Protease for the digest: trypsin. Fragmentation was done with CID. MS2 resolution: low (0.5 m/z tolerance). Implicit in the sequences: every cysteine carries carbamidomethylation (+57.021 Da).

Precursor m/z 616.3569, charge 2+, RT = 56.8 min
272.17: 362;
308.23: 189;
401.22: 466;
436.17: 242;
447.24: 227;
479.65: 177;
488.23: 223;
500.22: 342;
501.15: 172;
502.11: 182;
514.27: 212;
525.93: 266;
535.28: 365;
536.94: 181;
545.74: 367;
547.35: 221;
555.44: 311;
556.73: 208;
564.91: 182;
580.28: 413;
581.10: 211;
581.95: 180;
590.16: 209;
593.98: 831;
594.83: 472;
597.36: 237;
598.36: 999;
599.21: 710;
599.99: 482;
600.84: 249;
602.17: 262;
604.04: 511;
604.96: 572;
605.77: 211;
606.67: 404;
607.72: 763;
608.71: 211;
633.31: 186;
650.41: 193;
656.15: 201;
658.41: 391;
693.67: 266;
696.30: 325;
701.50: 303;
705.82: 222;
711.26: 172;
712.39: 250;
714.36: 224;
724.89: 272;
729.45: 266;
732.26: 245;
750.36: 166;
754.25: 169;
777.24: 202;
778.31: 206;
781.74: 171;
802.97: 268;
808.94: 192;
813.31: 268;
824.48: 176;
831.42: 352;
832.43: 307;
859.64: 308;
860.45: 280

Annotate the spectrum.
272.17: y2; 401.22: y3; 500.22: y4; 633.31: b6; 712.39: y6; 714.36: b7-H2O; 831.42: b8; 859.64: y7

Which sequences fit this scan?
VSSVFLVVEPR (prob. 99%)

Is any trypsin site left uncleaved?
None were missed.

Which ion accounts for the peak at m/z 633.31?
The m/z 633.31 peak is b6, meaning the first 6 residues (VSSVFL), charge 1+.